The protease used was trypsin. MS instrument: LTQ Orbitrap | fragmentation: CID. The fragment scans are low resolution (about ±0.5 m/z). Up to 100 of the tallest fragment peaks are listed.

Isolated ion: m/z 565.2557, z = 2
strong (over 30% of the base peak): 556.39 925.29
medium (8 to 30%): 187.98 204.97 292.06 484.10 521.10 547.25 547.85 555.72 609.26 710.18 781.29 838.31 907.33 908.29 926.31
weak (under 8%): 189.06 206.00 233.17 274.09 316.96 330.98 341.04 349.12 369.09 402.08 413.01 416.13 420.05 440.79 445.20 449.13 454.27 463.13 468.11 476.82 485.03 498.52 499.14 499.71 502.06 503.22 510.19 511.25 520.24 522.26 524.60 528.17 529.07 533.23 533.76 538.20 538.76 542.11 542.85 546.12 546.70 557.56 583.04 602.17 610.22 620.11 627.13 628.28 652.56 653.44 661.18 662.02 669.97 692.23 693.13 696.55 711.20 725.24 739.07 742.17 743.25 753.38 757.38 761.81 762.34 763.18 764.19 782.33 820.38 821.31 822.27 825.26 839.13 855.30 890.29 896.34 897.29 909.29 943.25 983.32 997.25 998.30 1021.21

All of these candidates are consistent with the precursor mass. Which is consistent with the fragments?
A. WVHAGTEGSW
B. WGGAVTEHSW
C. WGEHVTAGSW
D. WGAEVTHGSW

Answer: C

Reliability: high, 99%
Peak annotations:
204.97	y1
292.06	y2
349.12	y3
420.05	y4
521.10	y5
620.11	y6
757.38	y7
943.25	y9
510.19	b4
609.26	b5
710.18	b6
781.29	b7
838.31	b8
925.29	b9
187.98	y1-17
274.09	y2-18
330.98	y3-18
402.08	y4-18
692.23	b6-18
763.18	b7-18
907.33	b9-18
556.39	parent-18^2
522.26	y5 isotope
610.22	b5 isotope
693.13	b6-18 isotope
711.20	b6 isotope
782.33	b7 isotope
839.13	b8 isotope
926.31	b9 isotope